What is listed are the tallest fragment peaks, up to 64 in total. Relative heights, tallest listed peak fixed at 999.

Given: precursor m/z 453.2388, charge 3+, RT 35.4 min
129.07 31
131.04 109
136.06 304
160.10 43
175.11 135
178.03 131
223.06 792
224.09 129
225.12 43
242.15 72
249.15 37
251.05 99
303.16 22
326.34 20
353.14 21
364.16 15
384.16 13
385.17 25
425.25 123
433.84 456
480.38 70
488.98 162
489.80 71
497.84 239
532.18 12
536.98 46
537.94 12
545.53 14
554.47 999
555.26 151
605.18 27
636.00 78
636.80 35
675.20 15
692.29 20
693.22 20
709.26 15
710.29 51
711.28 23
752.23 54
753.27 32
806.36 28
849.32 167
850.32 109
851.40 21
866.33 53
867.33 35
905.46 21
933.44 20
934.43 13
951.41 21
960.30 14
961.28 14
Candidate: SYLQPFRYQR (0.99)
Modified residues: none
Calculated mass: 1356.6939 Da
Precursor mass error: +0.5 ppm
Explained intensity: 67%
Backbone bonds with an ion: 7 of 9
Measured neutral mass: 1356.695 Da
Matched peaks: 136.06 (Imm-Y); 175.11 (y1); 223.06 (a2); 251.05 (b2); 303.16 (y2); 385.17 (y5++); 433.84 (y6++); 497.84 (y7++); 554.47 (y8++); 605.18 (y4-NH3); 636.00 (y9++); 849.32 (y6-NH3); 850.32 (y6-NH3 isotope); 866.33 (y6); 867.33 (y6 isotope)

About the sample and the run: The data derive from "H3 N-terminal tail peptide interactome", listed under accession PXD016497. Organism: Xenopus laevis. Proteins were subjected to digestion with trypsin. These are HCD spectra acquired on Orbitrap Fusion. Expect fragment mass errors of up to 0.5 m/z.